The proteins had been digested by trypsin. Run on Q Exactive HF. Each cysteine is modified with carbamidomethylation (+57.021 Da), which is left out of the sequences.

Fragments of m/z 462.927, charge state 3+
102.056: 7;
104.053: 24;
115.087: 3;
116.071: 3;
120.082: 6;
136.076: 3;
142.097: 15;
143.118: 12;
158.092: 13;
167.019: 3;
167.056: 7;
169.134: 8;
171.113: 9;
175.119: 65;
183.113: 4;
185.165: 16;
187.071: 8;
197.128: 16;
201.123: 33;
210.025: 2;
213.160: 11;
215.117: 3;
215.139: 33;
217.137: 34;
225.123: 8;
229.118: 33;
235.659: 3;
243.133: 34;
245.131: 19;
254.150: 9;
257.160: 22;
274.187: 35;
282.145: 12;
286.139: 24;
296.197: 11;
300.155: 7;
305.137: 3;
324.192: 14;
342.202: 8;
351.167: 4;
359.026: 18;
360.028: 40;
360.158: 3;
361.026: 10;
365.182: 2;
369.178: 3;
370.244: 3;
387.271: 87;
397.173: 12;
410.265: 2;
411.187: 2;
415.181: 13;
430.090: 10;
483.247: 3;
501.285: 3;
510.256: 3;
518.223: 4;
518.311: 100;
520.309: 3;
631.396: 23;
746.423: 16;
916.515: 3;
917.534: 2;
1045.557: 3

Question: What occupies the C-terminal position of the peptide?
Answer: Arginine (R)

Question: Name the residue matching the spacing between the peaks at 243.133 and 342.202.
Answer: Delta = 99.069; match: valine (V) (residue mass 99.068).

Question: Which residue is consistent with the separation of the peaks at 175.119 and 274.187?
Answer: The spacing of 99.068 matches valine (V), whose residue mass is 99.068.

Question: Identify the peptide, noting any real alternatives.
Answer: ELVEGLDIMIVR
Confidence: almost certain

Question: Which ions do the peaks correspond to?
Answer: 175.119 -> y1; 274.187 -> y2; 387.271 -> y3; 518.311 -> y4; 631.396 -> y5; 746.423 -> y6; 243.133 -> b2; 342.202 -> b3; 158.092 -> y1-NH3; 257.160 -> y2-NH3; 370.244 -> y3-NH3; 501.285 -> y4-NH3; 225.123 -> b2-H2O; 324.192 -> b3-H2O; 510.256 -> b5-H2O; 102.056 -> a1; 215.139 -> a2; 143.118 -> GL-CO internal; 171.113 -> GL internal; 185.165 -> LV-CO internal; 187.071 -> EG internal; 201.123 -> VE-CO internal; 213.160 -> LV internal; 217.137 -> IM-CO internal; 229.118 -> VE internal; 245.131 -> IM internal; 282.145 -> EGL-H2O internal; 286.139 -> VEG internal; 300.155 -> EGL internal; 360.158 -> DIM internal; 415.181 -> EGLD internal; 104.053 -> immonium M

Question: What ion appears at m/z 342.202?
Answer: At m/z 342.202 the ion is b3, which denotes the first 3 residues (ELV), charge 1+.